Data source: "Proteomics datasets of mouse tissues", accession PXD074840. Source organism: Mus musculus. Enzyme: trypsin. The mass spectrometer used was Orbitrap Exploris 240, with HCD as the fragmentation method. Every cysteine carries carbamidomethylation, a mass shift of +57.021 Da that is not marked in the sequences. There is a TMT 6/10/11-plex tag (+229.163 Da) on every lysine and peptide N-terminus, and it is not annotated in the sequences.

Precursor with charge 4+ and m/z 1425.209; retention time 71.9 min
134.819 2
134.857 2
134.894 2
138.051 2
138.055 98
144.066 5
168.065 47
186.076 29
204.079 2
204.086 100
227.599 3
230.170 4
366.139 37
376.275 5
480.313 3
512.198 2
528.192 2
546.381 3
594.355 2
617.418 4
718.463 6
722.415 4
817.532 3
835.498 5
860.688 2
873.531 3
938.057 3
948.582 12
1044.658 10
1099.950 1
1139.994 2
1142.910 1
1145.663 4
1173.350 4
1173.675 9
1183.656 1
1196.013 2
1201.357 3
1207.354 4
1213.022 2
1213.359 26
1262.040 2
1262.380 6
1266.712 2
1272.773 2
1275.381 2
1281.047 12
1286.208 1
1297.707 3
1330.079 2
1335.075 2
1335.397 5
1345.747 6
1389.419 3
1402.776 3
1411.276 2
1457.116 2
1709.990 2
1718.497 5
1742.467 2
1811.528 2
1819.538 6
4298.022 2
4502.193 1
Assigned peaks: 376.275 y1 +K | 546.381 y3 +GL | 617.418 y4 +A | 718.463 y5 +T | 817.532 y6 +V | 1044.658 y8 +QV | 1272.773 y10 +ID | 480.313 b2 +LH | 594.355 b3 +N | 722.415 b4 +Q | 835.498 b5 +L | 948.582 b6 +L | 138.055 oxonium HexNAc fragment | 144.066 oxonium HexNAc fragment | 168.065 oxonium HexNAc-2H2O | 186.076 oxonium HexNAc-H2O | 204.086 oxonium HexNAc | 366.139 oxonium HexHexNAc | 512.198 oxonium HexHexNAcFuc | 528.192 oxonium Hex2HexNAc | 1145.663 Y0^3 | 1213.359 Y1^3 | 1262.040 Y1+Fuc^3 | 1281.047 Y2^3 | 1335.075 Y3^3 | 1819.538 Y1^2 | 230.170 cleaved tag | 1262.380 Y1+Fuc^3 iso1
Candidate: LHNQLLPNTTTVEKDIDQVVTAGLK plus an N-glycan near 2263 Da; its composition is open
Match confidence: 90%
Precursor neutral mass: 5696.807 Da